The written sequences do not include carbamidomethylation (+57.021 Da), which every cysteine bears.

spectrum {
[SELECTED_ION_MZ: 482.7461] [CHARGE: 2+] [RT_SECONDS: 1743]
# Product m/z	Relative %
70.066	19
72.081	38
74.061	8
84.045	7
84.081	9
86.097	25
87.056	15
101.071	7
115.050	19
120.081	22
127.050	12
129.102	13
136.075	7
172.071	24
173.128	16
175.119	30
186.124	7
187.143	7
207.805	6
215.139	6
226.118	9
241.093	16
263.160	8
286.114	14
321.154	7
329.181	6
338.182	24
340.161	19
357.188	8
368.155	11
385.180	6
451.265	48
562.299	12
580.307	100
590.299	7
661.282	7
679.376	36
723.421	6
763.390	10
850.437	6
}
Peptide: GGGNVELYR (99%)
Elemental formula: C41H65N13O14
Calculated monoisotopic mass: 963.4774 Da
Cleavages seen: 7 of 8
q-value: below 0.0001
Protein: Methyltransferase domain-containing protein (RAM_47910, A0A9R0PDF1)
Taxon: Amycolatopsis mediterranei
Observed mass: 963.478 Da
Peak annotations: 175.119: y1; 338.182: y2; 451.265: y3; 580.307: y4; 679.376: y5; 850.437: y7; 115.050: b2; 172.071: b3; 286.114: b4; 385.180: b5; 321.154: y2-NH3; 562.299: y4-H2O; 368.155: b5-NH3; 87.056: a2; 357.188: a5; 72.081: immonium V; 84.045: immonium E-H2O; 86.097: immonium L/I; 136.075: immonium Y

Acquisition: Sample species: Amycolatopsis mediterranei S699. Recorded for this sample: material: cells. Proteins were subjected to digestion with trypsin. Instrument for these spectra: Q Exactive.